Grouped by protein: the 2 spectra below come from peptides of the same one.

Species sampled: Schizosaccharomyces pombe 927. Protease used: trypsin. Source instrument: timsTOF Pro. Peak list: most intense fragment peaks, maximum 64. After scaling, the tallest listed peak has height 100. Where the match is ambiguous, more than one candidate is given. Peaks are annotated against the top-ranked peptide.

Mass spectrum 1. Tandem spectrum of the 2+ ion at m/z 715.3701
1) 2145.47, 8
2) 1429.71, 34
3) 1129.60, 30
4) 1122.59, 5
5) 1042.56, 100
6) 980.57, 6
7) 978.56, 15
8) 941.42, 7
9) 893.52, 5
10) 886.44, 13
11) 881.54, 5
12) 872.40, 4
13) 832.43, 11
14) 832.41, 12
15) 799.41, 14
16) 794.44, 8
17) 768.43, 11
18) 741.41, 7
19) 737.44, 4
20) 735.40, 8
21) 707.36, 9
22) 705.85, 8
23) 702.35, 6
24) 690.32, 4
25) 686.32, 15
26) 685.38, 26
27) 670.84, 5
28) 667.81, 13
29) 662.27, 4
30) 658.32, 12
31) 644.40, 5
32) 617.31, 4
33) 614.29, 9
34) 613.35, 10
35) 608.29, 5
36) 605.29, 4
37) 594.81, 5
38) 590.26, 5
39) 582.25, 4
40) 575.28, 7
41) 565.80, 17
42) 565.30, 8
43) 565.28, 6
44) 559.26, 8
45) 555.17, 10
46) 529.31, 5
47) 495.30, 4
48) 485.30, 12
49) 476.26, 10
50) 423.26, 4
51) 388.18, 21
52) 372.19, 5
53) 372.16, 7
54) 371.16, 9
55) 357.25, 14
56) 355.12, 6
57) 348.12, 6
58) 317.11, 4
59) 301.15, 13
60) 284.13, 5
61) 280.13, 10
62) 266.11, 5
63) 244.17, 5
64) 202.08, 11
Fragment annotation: {"244.17": "y(2)", "357.25": "y(3)", "485.30": "y(4)", "685.38": "y(6)", "832.43": "y(7)", "1042.56": "y(9)", "1129.60": "y(10)", "565.30": "y(10)²⁺", "202.08": "b(2)", "301.15": "b(3)", "388.18": "b(4)", "768.43": "y(7)-CH4SO", "978.56": "y(9)-CH4SO", "284.13": "b(3)-NH3", "371.16": "b(4)-NH3", "1122.59": "b(11)-CH4SO", "348.12": "int(M(ox)AE)", "686.32": "int(PLM(ox)AEQ)"}
Proposed peptide: SNVSPLM(ox)AEQLPK
Assignment confidence: 0.99

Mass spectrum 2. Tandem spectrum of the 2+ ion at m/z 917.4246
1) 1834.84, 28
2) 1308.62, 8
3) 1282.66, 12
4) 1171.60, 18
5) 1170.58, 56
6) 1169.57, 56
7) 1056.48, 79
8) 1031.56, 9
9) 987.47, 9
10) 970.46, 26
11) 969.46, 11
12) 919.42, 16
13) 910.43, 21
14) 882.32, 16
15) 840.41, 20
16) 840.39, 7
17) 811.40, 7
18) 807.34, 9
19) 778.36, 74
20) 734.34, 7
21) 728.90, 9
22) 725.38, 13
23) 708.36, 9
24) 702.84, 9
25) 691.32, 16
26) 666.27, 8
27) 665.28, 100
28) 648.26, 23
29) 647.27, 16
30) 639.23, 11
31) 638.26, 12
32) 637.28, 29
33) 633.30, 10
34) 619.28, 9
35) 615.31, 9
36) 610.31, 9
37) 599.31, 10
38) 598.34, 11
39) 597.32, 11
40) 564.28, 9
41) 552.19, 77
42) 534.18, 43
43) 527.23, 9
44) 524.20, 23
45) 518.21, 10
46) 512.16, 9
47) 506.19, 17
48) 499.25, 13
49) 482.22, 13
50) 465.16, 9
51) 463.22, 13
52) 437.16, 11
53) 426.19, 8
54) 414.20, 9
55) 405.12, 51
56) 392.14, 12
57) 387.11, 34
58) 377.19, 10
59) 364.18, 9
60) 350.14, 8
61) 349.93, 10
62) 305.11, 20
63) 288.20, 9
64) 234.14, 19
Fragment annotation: {"234.14": "y(2)", "597.32": "y(5)", "725.38": "y(6)", "840.41": "y(7)", "969.46": "y(8)", "1056.48": "y(9)", "1169.57": "y(10)", "1282.66": "y(11)", "405.12": "b(4)", "552.19": "b(5)", "665.28": "b(6)", "778.36": "b(7)", "708.36": "y(6)-NH3", "387.11": "b(4)-H2O", "534.18": "b(5)-H2O", "647.27": "b(6)-H2O", "524.20": "a(5)", "637.28": "a(6)", "350.14": "int(SDF)", "463.22": "int(SDFI)", "1170.58": "y(10) iso1"}
Proposed peptide: SDSDFIISEDQSYLSK
Assignment confidence: 0.99

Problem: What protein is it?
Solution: Probable peptide transporter ptr2 (ptr2, Q9P380).

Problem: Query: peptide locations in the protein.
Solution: SDSDFIISEDQSYLSK (11-26), SNVSPLMAEQLPK (209-221).

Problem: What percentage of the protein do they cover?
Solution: 29 of its 618 residues (5%).